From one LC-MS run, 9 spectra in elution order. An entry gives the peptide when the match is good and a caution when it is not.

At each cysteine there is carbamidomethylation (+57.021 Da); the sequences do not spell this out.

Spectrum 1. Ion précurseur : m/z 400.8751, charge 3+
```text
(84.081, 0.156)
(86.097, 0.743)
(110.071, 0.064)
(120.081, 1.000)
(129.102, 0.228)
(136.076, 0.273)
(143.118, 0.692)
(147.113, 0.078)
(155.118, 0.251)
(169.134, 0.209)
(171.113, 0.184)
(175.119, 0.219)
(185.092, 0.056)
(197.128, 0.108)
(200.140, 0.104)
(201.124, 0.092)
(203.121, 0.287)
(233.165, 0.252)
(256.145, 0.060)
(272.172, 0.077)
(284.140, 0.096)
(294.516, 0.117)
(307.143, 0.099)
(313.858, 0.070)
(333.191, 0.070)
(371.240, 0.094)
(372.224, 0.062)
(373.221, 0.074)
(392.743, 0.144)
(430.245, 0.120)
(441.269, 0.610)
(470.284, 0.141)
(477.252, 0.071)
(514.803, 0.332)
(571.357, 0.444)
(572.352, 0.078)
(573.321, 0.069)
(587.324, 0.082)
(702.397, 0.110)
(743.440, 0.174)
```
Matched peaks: 84.08 (imm. K-NH3), 129.10 (y1-H2O), 136.08 (imm. Y), 147.11 (y1), 333.19 (y2), 430.25 (y3)
Match: KDTYYVPWK as its M+1 isotope, probability 40%

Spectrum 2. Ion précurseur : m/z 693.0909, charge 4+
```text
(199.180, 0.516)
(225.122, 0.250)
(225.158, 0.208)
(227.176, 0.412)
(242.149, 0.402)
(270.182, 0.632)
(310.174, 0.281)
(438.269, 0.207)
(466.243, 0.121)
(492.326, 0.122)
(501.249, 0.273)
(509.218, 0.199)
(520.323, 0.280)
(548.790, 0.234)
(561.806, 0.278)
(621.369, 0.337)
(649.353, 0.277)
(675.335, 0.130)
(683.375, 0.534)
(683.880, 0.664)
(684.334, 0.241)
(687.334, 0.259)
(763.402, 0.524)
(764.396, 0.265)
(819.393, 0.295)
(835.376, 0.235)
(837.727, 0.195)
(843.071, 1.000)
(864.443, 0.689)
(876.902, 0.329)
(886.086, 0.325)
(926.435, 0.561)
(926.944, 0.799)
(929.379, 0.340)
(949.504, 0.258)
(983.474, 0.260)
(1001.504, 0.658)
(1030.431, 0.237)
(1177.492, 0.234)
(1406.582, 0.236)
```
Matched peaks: 225.12 (b2-NH3), 242.15 (b2), 509.22 (y4), 843.07 (y22³⁺), 929.38 (y8), 1030.43 (y9), 1177.49 (y10)
Match: LQTMPRPKPGEKPMFTGTFDCAMK as its M+1 isotope, probability 60%

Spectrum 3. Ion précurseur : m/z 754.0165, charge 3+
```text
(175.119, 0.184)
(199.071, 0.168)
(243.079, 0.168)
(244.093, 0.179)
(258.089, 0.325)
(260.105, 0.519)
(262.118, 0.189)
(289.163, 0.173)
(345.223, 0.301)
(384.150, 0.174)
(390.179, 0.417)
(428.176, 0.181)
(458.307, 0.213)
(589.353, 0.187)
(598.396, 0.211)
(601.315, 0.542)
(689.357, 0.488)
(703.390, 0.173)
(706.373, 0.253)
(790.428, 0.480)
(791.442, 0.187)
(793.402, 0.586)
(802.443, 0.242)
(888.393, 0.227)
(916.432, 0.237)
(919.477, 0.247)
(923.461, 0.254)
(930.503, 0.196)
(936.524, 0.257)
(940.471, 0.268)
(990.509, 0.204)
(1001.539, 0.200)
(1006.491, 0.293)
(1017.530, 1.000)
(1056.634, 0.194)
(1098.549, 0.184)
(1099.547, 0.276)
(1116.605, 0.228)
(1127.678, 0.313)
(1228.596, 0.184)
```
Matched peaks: 175.12 (y1), 345.22 (y3), 458.31 (y4), 589.35 (y5), 703.39 (y6), 790.43 (y7), 916.43 (y17²⁺), 919.48 (y8), 1006.49 (y9)
Match: [Carbamyl]-AANEGVSHSTQESESNMLGLR, probability 35%

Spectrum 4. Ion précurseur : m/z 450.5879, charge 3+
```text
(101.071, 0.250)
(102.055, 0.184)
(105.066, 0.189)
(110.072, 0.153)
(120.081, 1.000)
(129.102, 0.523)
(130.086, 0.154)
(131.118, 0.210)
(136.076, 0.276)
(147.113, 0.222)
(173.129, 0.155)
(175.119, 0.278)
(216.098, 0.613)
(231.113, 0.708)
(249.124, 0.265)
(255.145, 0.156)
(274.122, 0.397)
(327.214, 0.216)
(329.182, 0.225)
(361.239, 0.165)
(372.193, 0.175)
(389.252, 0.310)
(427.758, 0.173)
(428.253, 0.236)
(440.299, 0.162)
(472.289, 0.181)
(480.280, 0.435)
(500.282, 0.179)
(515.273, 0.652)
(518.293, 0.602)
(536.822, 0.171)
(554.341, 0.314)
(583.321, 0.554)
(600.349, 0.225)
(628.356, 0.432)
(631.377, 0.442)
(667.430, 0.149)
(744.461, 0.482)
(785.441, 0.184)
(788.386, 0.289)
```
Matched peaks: 101.07 (imm. Q), 102.06 (a1), 120.08 (imm. F), 129.10 (y1-H2O), 130.09 (y1-NH3), 147.11 (y1), 249.12 (a2), 329.18 (LSQ internal), 372.19 (b3-H2O), 389.25 (y4), 427.76 (y8-H2O²⁺), 428.25 (y8-NH3²⁺), 480.28 (y9²⁺), 500.28 (y5-H2O), 518.29 (y5), 536.82 (y10²⁺), 631.38 (y6), 744.46 (y7)
Match: EFLSQLIEGGKK as its M+1 isotope, probability 99%
Elemental formula: C61H101N15O19
Cleavages seen: 7 of 11
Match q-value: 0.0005
Protein match: endopeptidase La (NEMVEDRAFT_v1g136650, A7SXE9)
Order not fixed by the main ion series: E1-F2, S4-Q5, G9-K11

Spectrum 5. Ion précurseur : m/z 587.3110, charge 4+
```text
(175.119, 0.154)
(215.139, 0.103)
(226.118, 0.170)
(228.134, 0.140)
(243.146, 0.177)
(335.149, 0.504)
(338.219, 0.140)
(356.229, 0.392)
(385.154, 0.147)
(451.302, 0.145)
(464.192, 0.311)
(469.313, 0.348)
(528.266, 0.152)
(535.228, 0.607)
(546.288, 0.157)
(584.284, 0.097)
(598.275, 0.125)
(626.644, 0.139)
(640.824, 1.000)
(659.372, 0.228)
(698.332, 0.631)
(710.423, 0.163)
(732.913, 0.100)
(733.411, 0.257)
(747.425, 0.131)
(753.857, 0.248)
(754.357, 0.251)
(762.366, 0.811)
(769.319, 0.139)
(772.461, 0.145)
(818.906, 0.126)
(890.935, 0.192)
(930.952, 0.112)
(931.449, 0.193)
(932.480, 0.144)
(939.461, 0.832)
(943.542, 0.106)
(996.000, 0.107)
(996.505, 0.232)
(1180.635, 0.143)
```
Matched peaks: 175.12 (y1), 228.13 (b2), 243.15 (NK internal), 335.15 (y2), 338.22 (b3-H2O), 356.23 (b3), 451.30 (b4-H2O), 464.19 (y3), 469.31 (b4), 535.23 (y4), 584.28 (y9²⁺), 626.64 (y16³⁺), 640.82 (y10²⁺), 698.33 (y11²⁺), 710.42 (b7), 732.91 (b13²⁺), 753.86 (y12-NH3²⁺), 754.36 (y12-NH3²⁺+i), 762.37 (y12²⁺), 818.91 (y13²⁺), 890.94 (y15²⁺), 930.95 (y16-NH3²⁺), 931.45 (y16-NH3²⁺+i), 939.46 (y16²⁺), 996.00 (y17²⁺), 996.51 (y17²⁺+i)
Match: INKLPGSLQDIRELAYAECR, probability 75%

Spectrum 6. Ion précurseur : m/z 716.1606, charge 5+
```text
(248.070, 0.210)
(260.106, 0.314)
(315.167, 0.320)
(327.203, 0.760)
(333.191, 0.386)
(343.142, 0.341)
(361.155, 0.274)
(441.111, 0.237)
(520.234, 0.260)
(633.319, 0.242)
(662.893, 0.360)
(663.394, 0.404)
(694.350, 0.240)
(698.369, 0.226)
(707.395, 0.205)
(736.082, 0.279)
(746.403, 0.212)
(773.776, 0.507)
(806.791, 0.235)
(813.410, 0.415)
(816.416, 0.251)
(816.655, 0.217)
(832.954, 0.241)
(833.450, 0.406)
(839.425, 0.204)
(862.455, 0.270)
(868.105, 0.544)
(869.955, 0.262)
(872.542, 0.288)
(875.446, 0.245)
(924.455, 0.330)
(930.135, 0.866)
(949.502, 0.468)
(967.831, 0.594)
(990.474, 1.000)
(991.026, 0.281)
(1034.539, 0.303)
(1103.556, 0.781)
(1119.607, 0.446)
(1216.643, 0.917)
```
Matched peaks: 315.17 (b3), 333.19 (y2), 343.14 (CSI-H2O internal), 361.16 (CSI internal), 813.41 (y14²⁺), 868.11 (y22³⁺), 869.96 (y15²⁺), 930.14 (y23³⁺), 967.83 (y24³⁺), 991.03 (y17²⁺), 1034.54 (y26³⁺)
Match: SQVCSILWSNEYKEIISGHGFSQHQLTIWK as its M+1 isotope, probability 85%
Elemental formula: C162H243N43O47S
Cleavages seen: 9 of 29
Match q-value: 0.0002
Protein match: CDC20/Fizzy WD40 domain-containing protein (NEMVEDRAFT_v1g137394, A7SY11)
Order not fixed by the main ion series: S1-V3, S5-I6, S9-K13, E14-I15, S17-I28, W29-K30

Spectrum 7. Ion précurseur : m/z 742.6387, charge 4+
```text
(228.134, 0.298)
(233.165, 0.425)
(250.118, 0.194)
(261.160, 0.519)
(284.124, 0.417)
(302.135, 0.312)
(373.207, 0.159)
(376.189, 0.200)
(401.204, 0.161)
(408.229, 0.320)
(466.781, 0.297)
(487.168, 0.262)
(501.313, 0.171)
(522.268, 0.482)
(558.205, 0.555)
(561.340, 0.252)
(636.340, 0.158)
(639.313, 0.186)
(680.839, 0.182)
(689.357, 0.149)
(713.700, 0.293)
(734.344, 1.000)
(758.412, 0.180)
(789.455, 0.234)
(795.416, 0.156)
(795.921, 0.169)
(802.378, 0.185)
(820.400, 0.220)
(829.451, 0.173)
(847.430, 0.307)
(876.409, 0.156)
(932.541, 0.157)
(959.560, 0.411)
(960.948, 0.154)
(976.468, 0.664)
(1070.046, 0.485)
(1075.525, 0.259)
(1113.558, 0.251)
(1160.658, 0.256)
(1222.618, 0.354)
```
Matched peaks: 284.12 (b3-H2O), 302.14 (b3), 373.21 (a4), 401.20 (b4), 713.70 (y18³⁺), 795.42 (y13²⁺), 795.92 (y13²⁺+i), 1070.05 (y18²⁺), 1113.56 (y19²⁺)
Match: DSVVINLSPGFTFPKEDFSNKLDQIR as its M+1 isotope, probability 60%

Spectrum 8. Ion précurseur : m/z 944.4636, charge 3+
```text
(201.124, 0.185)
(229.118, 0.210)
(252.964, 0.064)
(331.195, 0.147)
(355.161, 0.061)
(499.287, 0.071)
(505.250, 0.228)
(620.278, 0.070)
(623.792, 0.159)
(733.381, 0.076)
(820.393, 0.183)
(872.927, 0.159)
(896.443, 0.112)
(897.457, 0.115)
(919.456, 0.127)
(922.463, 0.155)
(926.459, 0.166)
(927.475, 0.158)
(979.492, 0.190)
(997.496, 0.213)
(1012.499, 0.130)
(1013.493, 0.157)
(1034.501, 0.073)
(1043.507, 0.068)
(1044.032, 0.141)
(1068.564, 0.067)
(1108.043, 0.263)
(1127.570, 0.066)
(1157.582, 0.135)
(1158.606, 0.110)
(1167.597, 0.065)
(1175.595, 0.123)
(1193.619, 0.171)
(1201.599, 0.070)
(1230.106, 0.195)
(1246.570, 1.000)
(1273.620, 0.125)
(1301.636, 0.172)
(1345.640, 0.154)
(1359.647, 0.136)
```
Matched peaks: 201.12 (a2), 229.12 (b2), 355.16 (b4-H2O), 505.25 (y4), 620.28 (y5), 623.79 (y11²⁺), 820.39 (y7), 872.93 (y16²⁺), 919.46 (y8), 922.46 (y17²⁺), 1034.50 (y9), 1108.04 (y20²⁺), 1157.58 (y21²⁺), 1246.57 (y11), 1301.64 (y25²⁺), 1345.64 (y12)
Match: LDGSGSVEEIVGDVKVPDDVTVDWSGR as its M+1 isotope, probability 99%
Elemental formula: C121H192N32O46
Cleavages seen: 12 of 26
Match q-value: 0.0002
Protein match: EGF-like domain-containing protein (NEMVEDRAFT_v1g60176, A7RXU8)
Order not fixed by the main ion series: L1-D2, G3-S6, E8-I10, G12-K15, P17-D18, T21-V22, W24-R27

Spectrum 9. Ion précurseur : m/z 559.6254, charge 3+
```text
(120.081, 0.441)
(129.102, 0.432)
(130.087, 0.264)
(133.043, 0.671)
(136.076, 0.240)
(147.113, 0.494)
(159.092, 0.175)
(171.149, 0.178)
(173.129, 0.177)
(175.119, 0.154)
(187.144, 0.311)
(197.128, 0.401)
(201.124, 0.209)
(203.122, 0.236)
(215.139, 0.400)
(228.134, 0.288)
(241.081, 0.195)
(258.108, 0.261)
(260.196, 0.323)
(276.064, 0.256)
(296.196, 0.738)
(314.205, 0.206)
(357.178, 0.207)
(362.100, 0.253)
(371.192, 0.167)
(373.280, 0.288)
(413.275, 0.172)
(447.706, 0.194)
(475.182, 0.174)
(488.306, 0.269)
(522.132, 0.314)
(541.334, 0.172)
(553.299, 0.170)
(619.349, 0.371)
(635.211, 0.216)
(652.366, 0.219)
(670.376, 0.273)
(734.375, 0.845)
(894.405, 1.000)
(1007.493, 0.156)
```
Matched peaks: 129.10 (y1-H2O), 130.09 (y1-NH3), 133.04 (imm. C(cam)), 147.11 (y1), 173.13 (TV-CO internal), 187.14 (y3²⁺), 197.13 (b2-H2O), 201.12 (TV internal), 215.14 (b2), 228.13 (VQ internal), 258.11 (QE internal), 260.20 (y2), 276.06 (CD internal), 296.20 (b3-H2O), 314.21 (b3), 357.18 (VQE internal), 362.10 (DMD internal), 371.19 (QEL internal), 373.28 (y3), 413.28 (b4), 447.71 (y7²⁺), 475.18 (DMDL internal), 488.31 (y4), 522.13 (CDMD internal), 541.33 (b5), 619.35 (y5), 652.37 (b6-H2O), 670.38 (b6), 734.38 (y6), 894.41 (y7), 1007.49 (y8)
Match: LTVVQELCDMDLLK, probability 99%
Elemental formula: C72H125N17O24S2
Cleavages seen: 12 of 13
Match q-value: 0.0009
Protein match: Vitellogenin (NEMVEDRAFT_v1g205229, A7S177)
Order not fixed by the main ion series: L1-T2

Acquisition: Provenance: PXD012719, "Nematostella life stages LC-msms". Sample source (organism): Nematostella vectensis. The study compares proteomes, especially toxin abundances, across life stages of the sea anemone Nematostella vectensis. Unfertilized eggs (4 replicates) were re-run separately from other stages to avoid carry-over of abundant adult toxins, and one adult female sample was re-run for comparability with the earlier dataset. Protease used: trypsin. Peptides were fragmented with HCD and the spectra were recorded on Q Exactive.